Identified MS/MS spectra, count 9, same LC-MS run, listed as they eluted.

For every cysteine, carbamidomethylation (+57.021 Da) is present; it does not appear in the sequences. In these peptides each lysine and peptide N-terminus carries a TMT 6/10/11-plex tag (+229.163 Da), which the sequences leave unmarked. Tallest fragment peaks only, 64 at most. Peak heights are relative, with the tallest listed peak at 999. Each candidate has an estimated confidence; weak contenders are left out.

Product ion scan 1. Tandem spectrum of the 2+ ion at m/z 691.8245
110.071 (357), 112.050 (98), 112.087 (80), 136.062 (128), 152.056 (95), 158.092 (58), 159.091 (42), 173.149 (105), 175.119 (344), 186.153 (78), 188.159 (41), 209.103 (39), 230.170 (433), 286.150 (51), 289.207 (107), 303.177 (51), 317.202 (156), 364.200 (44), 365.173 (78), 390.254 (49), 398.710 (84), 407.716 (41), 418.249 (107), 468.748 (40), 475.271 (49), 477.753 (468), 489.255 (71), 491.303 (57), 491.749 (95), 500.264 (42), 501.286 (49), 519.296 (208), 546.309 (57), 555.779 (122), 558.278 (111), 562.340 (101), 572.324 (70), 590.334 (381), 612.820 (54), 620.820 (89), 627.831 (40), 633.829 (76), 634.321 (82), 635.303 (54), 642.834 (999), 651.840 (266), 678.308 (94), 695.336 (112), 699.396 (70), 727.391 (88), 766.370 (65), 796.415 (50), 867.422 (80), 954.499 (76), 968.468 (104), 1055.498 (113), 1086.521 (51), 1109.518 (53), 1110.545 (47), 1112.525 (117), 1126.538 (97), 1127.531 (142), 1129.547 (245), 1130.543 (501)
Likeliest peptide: STTAHS(ph)WQR
Match confidence: 0.99
Identified fragments:
| m/z | ion |
|---|---|
| 175.119 | y1 |
| 303.177 | y2 |
| 489.255 | y3 |
| 317.202 | b1 |
| 418.249 | b2 |
| 519.296 | b3 |
| 590.334 | b4 |
| 727.391 | b5 |
| 364.200 | b5^2+ |
| 158.092 | y1-17 |
| 286.150 | y2-17 |
| 558.278 | y4-98 |
| 695.336 | y5-98 |
| 766.370 | y6-98 |
| 867.422 | y7-98 |
| 968.468 | y8-98 |
| 501.286 | b3-18 |
| 572.324 | b4-18 |
| 796.415 | b6-98 |
| 398.710 | b6-98^2+ |
| 491.749 | b7-98^2+ |
| 1110.545 | b8-98 |
| 555.779 | b8-98^2+ |
| 289.207 | a1 |
| 390.254 | a2 |
| 491.303 | a3 |
| 562.340 | a4 |
| 699.396 | a5 |
| 642.834 | parent-98^2+ |
| 209.103 | internal AH |
| 110.071 | immonium H |
| 112.087 | immonium R-17 |
| 159.091 | immonium W |
| 230.170 | intact tag |

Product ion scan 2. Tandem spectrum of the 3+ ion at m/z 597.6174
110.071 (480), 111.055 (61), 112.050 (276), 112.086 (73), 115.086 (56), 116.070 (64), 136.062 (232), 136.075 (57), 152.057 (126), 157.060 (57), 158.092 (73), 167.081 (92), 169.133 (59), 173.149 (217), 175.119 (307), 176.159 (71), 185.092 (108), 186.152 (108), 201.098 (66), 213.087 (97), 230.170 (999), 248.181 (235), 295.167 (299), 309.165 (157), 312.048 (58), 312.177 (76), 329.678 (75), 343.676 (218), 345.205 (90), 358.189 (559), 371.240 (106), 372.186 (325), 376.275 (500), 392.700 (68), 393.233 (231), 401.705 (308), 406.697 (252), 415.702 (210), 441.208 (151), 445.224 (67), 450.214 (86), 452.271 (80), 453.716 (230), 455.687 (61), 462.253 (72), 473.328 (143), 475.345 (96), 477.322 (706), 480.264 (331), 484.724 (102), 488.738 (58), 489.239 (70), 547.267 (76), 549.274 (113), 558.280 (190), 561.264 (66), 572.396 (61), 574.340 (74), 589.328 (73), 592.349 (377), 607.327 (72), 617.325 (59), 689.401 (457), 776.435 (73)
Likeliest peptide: YSHS(ph)GSSSPDTK
Match confidence: 0.99
Identified fragments:
| m/z | ion |
|---|---|
| 376.275 | y1 |
| 477.322 | y2 |
| 592.349 | y3 |
| 689.401 | y4 |
| 345.205 | y4^2+ |
| 776.435 | y5 |
| 393.233 | b1 |
| 480.264 | b2 |
| 617.325 | b3 |
| 309.165 | b3^2+ |
| 574.340 | y3-18 |
| 462.253 | b2-18 |
| 343.676 | b4-98^2+ |
| 372.186 | b5-98^2+ |
| 415.702 | b6-98^2+ |
| 455.687 | b6-18^2+ |
| 452.271 | a2 |
| 589.328 | a3 |
| 167.081 | internal SP-18 |
| 185.092 | internal SP |
| 213.087 | internal PD |
| 110.071 | immonium H |
| 136.075 | immonium Y |
| 230.170 | intact tag |

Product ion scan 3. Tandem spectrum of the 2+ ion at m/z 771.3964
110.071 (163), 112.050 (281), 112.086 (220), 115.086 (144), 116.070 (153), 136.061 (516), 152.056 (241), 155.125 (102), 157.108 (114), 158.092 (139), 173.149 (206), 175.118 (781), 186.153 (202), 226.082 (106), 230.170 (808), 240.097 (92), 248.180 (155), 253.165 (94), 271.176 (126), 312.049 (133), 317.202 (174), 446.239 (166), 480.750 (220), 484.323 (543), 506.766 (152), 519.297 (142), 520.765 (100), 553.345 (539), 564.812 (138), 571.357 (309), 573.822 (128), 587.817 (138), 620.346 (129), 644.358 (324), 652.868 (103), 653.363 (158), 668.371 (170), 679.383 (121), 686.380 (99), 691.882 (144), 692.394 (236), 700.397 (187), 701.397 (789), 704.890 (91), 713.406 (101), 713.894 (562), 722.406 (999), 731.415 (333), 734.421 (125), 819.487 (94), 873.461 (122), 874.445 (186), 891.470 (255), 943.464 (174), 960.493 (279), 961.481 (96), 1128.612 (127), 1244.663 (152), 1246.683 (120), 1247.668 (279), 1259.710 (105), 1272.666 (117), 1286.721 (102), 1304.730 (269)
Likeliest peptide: STTTRDS(ph)PVLR
Match confidence: 0.99
Identified fragments:
| m/z | ion |
|---|---|
| 175.118 | y1 |
| 484.323 | y4 |
| 317.202 | b1 |
| 519.297 | b3 |
| 620.346 | b4 |
| 891.470 | b6 |
| 446.239 | b6^2+ |
| 157.108 | y1-18 |
| 158.092 | y1-17 |
| 271.176 | y2-17 |
| 553.345 | y5-98 |
| 668.371 | y6-98 |
| 873.461 | b6-18 |
| 874.445 | b6-17 |
| 960.493 | b7-98 |
| 480.750 | b7-98^2+ |
| 722.406 | parent-98^2+ |
| 112.086 | immonium R-17 |
| 230.170 | intact tag |

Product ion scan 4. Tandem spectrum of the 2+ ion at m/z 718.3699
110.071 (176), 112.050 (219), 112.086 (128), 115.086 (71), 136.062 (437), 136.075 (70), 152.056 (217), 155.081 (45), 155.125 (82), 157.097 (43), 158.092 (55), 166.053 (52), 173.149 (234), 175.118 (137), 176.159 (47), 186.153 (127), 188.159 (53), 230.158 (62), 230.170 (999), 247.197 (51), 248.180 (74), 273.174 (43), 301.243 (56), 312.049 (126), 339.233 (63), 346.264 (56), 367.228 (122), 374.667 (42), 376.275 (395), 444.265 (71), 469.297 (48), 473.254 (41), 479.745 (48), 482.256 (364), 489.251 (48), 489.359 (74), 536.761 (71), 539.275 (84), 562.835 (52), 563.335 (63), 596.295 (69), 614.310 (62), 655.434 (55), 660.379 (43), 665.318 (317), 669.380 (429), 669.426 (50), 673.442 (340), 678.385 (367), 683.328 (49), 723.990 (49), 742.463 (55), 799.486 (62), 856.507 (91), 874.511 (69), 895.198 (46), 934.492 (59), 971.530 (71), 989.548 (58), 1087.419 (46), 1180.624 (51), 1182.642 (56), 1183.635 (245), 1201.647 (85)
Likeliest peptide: HDGGS(ph)PSIK
Match confidence: 0.90
Not ruled out: HDGGSPS(ph)IK [0.10]
The doubt is over which residue is modified.
Identified fragments for the first candidate:
| m/z | ion |
|---|---|
| 376.275 | y1 |
| 489.359 | y2 |
| 673.442 | y4 |
| 367.228 | b1 |
| 482.256 | b2 |
| 539.275 | b3 |
| 596.295 | b4 |
| 655.434 | y4-18 |
| 742.463 | y5-98 |
| 799.486 | y6-98 |
| 856.507 | y7-98 |
| 971.530 | y8-98 |
| 665.318 | b5-98 |
| 339.233 | a1 |
| 669.380 | parent-98^2+ |
| 110.071 | immonium H |
| 230.170 | intact tag |

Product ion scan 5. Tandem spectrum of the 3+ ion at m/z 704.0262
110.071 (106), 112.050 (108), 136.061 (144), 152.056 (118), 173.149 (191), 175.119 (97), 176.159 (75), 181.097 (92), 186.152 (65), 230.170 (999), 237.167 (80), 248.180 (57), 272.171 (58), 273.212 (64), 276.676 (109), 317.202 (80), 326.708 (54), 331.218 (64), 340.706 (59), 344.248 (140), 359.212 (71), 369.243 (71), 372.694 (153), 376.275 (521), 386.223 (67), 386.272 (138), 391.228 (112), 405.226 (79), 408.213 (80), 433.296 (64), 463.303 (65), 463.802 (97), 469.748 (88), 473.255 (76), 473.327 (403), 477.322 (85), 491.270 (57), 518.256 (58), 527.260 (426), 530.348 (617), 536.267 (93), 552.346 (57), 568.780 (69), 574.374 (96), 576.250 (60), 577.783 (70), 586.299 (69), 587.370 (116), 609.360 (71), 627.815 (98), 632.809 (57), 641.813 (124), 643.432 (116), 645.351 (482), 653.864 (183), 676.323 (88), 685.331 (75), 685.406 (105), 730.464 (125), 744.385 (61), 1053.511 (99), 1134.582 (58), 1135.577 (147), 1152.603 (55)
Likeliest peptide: RPS(ph)QEEDTQSIGPK
Match confidence: 0.99
Identified fragments:
| m/z | ion |
|---|---|
| 376.275 | y1 |
| 473.327 | y2 |
| 237.167 | y2^2+ |
| 530.348 | y3 |
| 643.432 | y4 |
| 730.464 | y5 |
| 386.272 | b1 |
| 576.250 | b7^2+ |
| 552.346 | b3-98 |
| 276.676 | b3-98^2+ |
| 340.706 | b4-98^2+ |
| 405.226 | b5-98^2+ |
| 469.748 | b6-98^2+ |
| 1053.511 | b7-98 |
| 527.260 | b7-98^2+ |
| 577.783 | b8-98^2+ |
| 641.813 | b9-98^2+ |
| 685.331 | b10-98^2+ |
| 230.170 | intact tag |

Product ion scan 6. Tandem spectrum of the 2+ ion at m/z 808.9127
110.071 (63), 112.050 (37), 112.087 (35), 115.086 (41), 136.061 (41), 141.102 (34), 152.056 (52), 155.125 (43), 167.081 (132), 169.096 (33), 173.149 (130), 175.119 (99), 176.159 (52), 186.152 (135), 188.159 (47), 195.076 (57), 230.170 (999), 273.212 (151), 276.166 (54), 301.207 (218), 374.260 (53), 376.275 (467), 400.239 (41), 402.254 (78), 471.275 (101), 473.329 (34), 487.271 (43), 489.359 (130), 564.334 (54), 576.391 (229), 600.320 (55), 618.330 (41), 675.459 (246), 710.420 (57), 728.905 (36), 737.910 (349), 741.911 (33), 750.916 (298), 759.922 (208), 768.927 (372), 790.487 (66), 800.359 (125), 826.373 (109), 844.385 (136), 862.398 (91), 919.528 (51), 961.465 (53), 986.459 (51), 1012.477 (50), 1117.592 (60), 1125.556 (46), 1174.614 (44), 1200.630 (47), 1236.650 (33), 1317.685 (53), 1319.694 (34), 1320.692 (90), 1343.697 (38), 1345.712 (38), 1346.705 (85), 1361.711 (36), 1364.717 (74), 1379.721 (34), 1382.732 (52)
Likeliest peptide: ATS(ph)EEDVSIK
Match confidence: 0.99
Identified fragments:
| m/z | ion |
|---|---|
| 376.275 | y1 |
| 489.359 | y2 |
| 576.391 | y3 |
| 675.459 | y4 |
| 790.487 | y5 |
| 919.528 | y6 |
| 301.207 | b1 |
| 402.254 | b2 |
| 1117.592 | y8-98 |
| 471.275 | b3-98 |
| 600.320 | b4-98 |
| 844.385 | b6-98 |
| 273.212 | a1 |
| 374.260 | a2 |
| 759.922 | parent-98^2+ |
| 230.170 | intact tag |

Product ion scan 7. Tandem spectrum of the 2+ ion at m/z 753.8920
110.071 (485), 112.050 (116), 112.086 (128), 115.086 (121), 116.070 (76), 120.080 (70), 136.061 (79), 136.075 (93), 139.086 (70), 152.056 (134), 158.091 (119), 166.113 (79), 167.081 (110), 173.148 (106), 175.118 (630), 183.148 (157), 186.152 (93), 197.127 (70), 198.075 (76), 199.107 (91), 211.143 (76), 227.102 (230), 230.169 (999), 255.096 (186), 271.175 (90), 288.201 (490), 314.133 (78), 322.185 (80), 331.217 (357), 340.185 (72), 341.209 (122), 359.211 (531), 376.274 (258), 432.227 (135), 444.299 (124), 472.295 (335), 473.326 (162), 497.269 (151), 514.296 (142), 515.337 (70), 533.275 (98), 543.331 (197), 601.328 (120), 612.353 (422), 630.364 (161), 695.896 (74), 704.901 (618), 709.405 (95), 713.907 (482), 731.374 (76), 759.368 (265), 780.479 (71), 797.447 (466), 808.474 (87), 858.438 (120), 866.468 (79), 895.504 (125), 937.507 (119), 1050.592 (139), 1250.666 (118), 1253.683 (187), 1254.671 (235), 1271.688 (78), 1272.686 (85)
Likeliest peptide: ELAS(ph)PVSPELR
Match confidence: 0.99
Identified fragments:
| m/z | ion |
|---|---|
| 175.118 | y1 |
| 288.201 | y2 |
| 514.296 | y4 |
| 601.328 | y5 |
| 797.447 | y7 |
| 359.211 | b1 |
| 472.295 | b2 |
| 543.331 | b3 |
| 158.091 | y1-17 |
| 271.175 | y2-17 |
| 497.269 | y4-17 |
| 866.468 | y8-98 |
| 937.507 | y9-98 |
| 1050.592 | y10-98 |
| 612.353 | b4-98 |
| 709.405 | b5-98 |
| 808.474 | b6-98 |
| 895.504 | b7-98 |
| 331.217 | a1 |
| 444.299 | a2 |
| 515.337 | a3 |
| 704.901 | parent-98^2+ |
| 197.127 | internal PV |
| 199.107 | internal PE-28 |
| 227.102 | internal PE |
| 314.133 | internal SPE |
| 340.185 | internal PEL |
| 112.086 | immonium R-17 |
| 230.169 | intact tag |

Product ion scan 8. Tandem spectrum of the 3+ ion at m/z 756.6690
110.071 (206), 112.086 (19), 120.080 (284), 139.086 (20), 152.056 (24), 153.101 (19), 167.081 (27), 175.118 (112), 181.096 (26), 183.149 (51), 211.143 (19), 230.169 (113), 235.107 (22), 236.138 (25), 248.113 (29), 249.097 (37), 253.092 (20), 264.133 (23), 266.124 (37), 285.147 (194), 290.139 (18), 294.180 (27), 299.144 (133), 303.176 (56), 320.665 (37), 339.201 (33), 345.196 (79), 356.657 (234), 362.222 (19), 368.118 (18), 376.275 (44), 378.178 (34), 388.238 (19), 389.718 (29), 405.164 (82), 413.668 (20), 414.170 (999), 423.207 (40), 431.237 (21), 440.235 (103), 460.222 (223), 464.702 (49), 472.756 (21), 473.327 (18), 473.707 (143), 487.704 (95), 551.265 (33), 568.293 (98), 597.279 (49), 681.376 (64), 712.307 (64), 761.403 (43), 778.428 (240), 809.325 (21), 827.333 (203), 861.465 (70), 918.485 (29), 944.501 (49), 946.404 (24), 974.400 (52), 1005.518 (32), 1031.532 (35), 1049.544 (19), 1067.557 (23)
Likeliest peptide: DDHDDFFSTT(ph)PLQHQR
Match confidence: 0.98
Identified fragments:
| m/z | ion |
|---|---|
| 175.118 | y1 |
| 303.176 | y2 |
| 440.235 | y3 |
| 568.293 | y4 |
| 681.376 | y5 |
| 778.428 | y6 |
| 389.718 | y6^2+ |
| 345.196 | b1 |
| 460.222 | b2 |
| 597.279 | b3 |
| 299.144 | b3^2+ |
| 712.307 | b4 |
| 356.657 | b4^2+ |
| 827.333 | b5 |
| 414.170 | b5^2+ |
| 974.400 | b6 |
| 487.704 | b6^2+ |
| 423.207 | y3-17 |
| 551.265 | y4-17 |
| 761.403 | y6-17 |
| 861.465 | y7-98 |
| 431.237 | y7-98^2+ |
| 1049.544 | y9-98 |
| 290.139 | b3-18^2+ |
| 809.325 | b5-18 |
| 405.164 | b5-18^2+ |
| 946.404 | a6 |
| 183.149 | internal PL-28 |
| 211.143 | internal PL |
| 235.107 | internal FS |
| 253.092 | internal DH |
| 266.124 | internal QH |
| 339.201 | internal PLQ |
| 368.118 | internal DHD |
| 110.071 | immonium H |
| 112.086 | immonium R-17 |
| 120.080 | immonium F |
| 230.169 | intact tag |

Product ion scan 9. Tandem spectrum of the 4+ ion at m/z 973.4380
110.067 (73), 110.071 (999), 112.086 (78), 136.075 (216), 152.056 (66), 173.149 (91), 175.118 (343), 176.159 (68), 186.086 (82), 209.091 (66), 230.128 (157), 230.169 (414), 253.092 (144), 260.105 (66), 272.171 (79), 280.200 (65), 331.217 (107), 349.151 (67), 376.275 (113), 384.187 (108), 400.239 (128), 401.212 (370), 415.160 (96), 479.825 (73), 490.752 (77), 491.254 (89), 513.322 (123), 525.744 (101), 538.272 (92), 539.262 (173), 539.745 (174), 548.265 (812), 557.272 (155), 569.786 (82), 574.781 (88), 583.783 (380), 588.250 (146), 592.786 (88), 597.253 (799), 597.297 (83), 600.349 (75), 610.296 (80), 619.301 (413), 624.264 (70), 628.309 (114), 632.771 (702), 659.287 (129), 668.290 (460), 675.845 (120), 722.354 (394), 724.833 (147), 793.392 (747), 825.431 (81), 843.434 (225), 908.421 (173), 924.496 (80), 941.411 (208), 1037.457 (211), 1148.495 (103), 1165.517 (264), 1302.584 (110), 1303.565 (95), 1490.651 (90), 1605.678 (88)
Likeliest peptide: TS(ph)LSQDHDAALMQGYTASVDSTHQEDAPSHPER
Match confidence: 0.90
Not ruled out: T(ph)SLSQDHDAALMQGYTASVDSTHQEDAPSHPER [0.05]
The doubt is over which residue is modified.
Identified fragments for the first candidate:
| m/z | ion |
|---|---|
| 175.118 | y1 |
| 401.212 | y3 |
| 538.272 | y4 |
| 722.354 | y6 |
| 793.392 | y7 |
| 908.421 | y8 |
| 1037.457 | y9 |
| 1165.517 | y10 |
| 1302.584 | y11 |
| 1490.651 | y13 |
| 1605.678 | y14 |
| 331.217 | b1 |
| 941.411 | b6 |
| 539.745 | b7^2+ |
| 597.253 | b8^2+ |
| 632.771 | b9^2+ |
| 668.290 | b10^2+ |
| 724.833 | b11^2+ |
| 384.187 | y3-17 |
| 1148.495 | y10-17 |
| 400.239 | b2-98 |
| 513.322 | b3-98 |
| 600.349 | b4-98 |
| 843.434 | b6-98 |
| 490.752 | b7-98^2+ |
| 548.265 | b8-98^2+ |
| 588.250 | b8-18^2+ |
| 583.783 | b9-98^2+ |
| 624.264 | b9-17^2+ |
| 619.301 | b10-98^2+ |
| 659.287 | b10-18^2+ |
| 675.845 | b11-98^2+ |
| 186.086 | internal QG |
| 253.092 | internal DH |
| 260.105 | internal MQ |
| 349.151 | internal QGY |
| 110.071 | immonium H |
| 112.086 | immonium R-17 |
| 136.075 | immonium Y |
| 230.169 | intact tag |
| 491.254 | b7-98^2+ isotope |

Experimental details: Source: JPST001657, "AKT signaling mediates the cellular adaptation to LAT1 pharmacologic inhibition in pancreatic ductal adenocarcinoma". organism=Homo sapiens. Proteins were cut into peptides with trypsin. Mass spectrometer used: Q Exactive.